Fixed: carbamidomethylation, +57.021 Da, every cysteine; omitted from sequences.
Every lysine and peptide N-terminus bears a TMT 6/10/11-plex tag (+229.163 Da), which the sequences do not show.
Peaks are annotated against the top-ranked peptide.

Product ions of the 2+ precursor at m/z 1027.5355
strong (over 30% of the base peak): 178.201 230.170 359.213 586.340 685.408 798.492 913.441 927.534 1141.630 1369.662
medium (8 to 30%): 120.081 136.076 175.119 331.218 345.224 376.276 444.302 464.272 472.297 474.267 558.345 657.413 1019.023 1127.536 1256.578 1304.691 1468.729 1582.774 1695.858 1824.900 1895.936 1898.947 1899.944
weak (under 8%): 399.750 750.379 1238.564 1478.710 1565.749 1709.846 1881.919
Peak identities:
m/z 120.08: immonium F
m/z 136.08: immonium Y
m/z 175.12: y1
m/z 230.17: cleaved tag
m/z 331.22: a1
m/z 345.22: y3
m/z 359.21: b1
m/z 444.30: a2
m/z 472.30: b2
m/z 474.27: y4
m/z 558.35: a3
m/z 586.34: b3
m/z 657.41: a4
m/z 685.41: b4
m/z 750.38: y6
m/z 798.49: b5
m/z 913.44: y7
m/z 927.53: b6
m/z 1019.02: parent-NH3++
m/z 1127.54: y9
m/z 1141.63: b8
m/z 1238.56: y10-H2O
m/z 1256.58: y10
m/z 1304.69: b9
m/z 1369.66: y11
m/z 1468.73: y12
m/z 1565.75: y13-NH3
m/z 1582.77: y13
m/z 1695.86: y14
m/z 1709.85: b12
Best match: ELNVIEVDYFEEAVR
Posterior probability: 99%
Modified residues: only the fixed ones
Elemental formula: C90[13C]4H145N20[15N]O30
Protein: Peroxisomal succinyl-coenzyme A thioesterase (Acot4, Q8BWN8)
Species: Mus musculus
Order taken from the database: V7-D8, F10-E11, A13-V14

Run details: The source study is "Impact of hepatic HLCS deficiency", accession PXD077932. Sample: Mus musculus. Conditions of this sample: run type: fraction series; material: liver; genotype: Hlcs floxed; time: 24 h fasted; tmt mix: eGFP-injected control and iCre-injected Hlcs liver knockout; fraction: 17. Proteolytic enzyme: trypsin. The spectra come from Orbitrap Fusion Lumos, and fragmentation was by HCD.